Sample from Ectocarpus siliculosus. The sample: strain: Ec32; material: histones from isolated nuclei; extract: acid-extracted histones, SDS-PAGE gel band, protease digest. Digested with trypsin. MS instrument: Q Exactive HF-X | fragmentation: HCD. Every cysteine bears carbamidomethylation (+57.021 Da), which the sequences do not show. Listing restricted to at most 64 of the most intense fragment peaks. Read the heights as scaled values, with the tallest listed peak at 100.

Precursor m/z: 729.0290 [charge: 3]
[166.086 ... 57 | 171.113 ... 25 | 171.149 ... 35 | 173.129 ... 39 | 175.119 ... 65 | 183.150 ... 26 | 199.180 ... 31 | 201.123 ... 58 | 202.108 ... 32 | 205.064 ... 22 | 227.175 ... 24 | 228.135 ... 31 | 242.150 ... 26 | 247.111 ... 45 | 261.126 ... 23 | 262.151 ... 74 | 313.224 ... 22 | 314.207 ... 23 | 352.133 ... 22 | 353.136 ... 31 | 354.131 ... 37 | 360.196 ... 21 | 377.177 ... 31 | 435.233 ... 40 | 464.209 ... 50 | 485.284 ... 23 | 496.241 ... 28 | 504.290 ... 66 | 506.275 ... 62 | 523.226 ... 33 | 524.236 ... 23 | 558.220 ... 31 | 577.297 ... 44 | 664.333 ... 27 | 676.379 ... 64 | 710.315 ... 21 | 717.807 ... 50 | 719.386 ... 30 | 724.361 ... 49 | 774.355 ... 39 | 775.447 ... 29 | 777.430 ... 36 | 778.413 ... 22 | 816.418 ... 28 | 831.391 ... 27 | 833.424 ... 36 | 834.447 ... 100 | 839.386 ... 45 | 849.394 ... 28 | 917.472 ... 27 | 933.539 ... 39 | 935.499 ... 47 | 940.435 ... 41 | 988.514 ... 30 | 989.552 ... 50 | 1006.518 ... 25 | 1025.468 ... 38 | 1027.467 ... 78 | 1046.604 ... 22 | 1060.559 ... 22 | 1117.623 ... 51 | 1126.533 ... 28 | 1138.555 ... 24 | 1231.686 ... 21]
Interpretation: GVIGYTEEPLVSTDFISDSR [near certain]
Modifications: none; Calculated monoisotopic mass: 2184.0586 Da; Precursor mass error: +3.0 ppm; Explained intensity: 24%; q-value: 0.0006; From protein: Glyceraldehyde-3-phosphate dehydrogenase (GAP, D7FSU9); Protein positions: 315-334; Species: Ectocarpus siliculosus
Fragment matches: 1027.467: y9, 262.151: y2, 175.119: y1, 464.209: y4, 724.361: y6, 839.386: y7, 577.297: y5, 940.435: y8, 377.177: y3, 849.394: b8, 1126.533: y10, 831.391: b8-H2O